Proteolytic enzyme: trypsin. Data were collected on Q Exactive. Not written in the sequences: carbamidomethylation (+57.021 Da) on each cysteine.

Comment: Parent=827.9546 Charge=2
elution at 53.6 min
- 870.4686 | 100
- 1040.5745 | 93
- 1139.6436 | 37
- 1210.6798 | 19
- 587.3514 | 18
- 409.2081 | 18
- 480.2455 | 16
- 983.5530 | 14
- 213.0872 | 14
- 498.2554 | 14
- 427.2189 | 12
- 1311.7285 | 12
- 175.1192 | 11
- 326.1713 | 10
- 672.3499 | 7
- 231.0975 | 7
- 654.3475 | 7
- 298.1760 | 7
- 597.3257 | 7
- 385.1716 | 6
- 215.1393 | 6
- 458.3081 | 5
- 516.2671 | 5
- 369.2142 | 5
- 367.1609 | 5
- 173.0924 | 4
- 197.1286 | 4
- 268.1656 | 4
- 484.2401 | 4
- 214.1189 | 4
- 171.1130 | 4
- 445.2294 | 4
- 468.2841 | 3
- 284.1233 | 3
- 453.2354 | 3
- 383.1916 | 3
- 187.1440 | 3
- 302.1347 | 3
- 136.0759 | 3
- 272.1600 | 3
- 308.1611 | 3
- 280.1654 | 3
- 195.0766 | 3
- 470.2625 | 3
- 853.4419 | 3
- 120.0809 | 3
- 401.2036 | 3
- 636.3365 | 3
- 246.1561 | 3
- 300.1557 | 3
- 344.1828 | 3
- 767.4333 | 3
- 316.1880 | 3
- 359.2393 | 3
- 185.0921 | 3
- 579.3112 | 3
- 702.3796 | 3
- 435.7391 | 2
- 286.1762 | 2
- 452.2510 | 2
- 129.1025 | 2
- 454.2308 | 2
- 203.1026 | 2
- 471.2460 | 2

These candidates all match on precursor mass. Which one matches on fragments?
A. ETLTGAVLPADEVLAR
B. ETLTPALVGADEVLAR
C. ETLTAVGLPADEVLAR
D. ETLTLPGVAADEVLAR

C fits best. Matched b and y ions by option: 15 for A, 11 for B, 17 for C and 11 for D.

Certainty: 99%
Peaks accounted for:
870.4686,y8
1040.5745,y10
1139.6436,y11
1210.6798,y12
587.3514,y5
983.5530,y9
213.0872,b2-18
498.2554,b5-18
427.2189,b4-18
1311.7285,y13
175.1192,y1
326.1713,b3-18
231.0975,b2
654.3475,b7-18
597.3257,b6-18
215.1393,TL internal
458.3081,y4
516.2671,b5
173.0924,TA internal
197.1286,TL-18 internal
268.1656,GLP internal
171.1130,AV internal
445.2294,b4
284.1233,PAD internal
187.1440,TL-28 internal
272.1600,TAV internal
853.4419,y8-17
246.1561,y2
344.1828,b3
767.4333,b8-18
316.1880,a3
359.2393,y3
702.3796,y6
435.7391,y8^2
286.1762,LTA internal
203.1026,a2